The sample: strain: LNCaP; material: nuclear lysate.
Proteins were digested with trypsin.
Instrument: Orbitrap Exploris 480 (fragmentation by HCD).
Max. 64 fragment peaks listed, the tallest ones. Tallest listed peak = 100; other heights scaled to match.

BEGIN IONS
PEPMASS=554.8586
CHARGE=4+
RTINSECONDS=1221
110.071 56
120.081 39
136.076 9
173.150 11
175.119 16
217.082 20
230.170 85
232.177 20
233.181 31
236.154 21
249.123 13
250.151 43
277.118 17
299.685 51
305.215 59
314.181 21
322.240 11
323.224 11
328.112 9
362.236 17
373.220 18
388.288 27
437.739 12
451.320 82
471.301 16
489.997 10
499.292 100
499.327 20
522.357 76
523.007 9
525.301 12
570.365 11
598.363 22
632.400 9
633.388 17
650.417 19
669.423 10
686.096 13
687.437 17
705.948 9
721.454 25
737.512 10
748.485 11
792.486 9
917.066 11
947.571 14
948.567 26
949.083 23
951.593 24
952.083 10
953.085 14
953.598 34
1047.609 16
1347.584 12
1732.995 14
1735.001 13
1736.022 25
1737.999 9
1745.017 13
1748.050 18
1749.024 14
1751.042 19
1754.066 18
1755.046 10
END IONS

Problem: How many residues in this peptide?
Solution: It has 10 residues.

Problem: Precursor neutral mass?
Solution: It is 2215.405 Da, since (m/z − 1.00728) × 4 gives that value.

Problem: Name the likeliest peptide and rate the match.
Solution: (tmtpro)-K(tmtpro)K(tmtpro)GPTAAQAK(tmtpro)
Conf.: near certain

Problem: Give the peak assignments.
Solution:
  451.320 y1
  522.357 y2
  305.215 cleaved tag
  721.454 y4
  499.327 b6^3+
  650.417 y3
  633.388 y3-17
  1047.609 y8
  748.485 b6^2+
  737.512 b1
  523.007 b7^3+
  792.486 y5
  632.400 y3-18

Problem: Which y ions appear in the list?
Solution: y1, y2, y3, y4, y5 and y8.